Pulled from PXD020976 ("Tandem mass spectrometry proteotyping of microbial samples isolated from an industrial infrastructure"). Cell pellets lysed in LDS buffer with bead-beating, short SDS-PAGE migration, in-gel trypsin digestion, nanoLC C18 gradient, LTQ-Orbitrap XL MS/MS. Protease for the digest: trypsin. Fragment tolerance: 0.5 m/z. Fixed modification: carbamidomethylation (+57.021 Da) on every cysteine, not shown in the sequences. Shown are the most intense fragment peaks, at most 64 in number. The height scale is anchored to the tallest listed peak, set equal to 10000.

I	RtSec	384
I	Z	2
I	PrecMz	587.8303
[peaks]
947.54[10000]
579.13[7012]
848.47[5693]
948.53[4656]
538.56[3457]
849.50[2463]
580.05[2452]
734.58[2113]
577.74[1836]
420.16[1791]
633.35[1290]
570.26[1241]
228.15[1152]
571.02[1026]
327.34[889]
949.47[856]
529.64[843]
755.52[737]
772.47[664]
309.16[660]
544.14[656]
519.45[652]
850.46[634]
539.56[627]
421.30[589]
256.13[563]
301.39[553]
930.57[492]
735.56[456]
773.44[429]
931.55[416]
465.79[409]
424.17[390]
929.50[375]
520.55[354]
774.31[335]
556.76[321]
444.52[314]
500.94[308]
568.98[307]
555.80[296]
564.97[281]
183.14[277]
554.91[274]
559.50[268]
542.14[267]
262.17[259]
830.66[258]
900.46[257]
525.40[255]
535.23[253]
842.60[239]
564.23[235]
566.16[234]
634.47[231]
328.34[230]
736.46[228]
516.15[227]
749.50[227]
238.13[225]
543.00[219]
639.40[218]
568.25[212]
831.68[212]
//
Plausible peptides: {"VKVNTNVSASR": 0.99}
Formula: C48H87N17O17
Intensity explained: 69%
Backbone bonds with an ion: 9 of 10
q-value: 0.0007
Ion assignments: 262.17 y2+; 420.16 y4+; 519.45 y5+; 633.35 y6+; 734.58 y7+; 848.47 y8+; 947.54 y9+; 538.56 y10++; 228.15 b2+; 327.34 b3+; 755.52 b7+; 842.60 b8+; 929.50 y9-H2O+; 930.57 y9-NH3+; 424.17 b4-NH3+; 525.40 b5-NH3+; 639.40 b6-NH3+; 579.13 precursor-H2O++; 421.30 y4+ M+1; 634.47 y6+ M+1; 735.56 y7+ M+1; 849.50 y8+ M+1; 948.53 y9+ M+1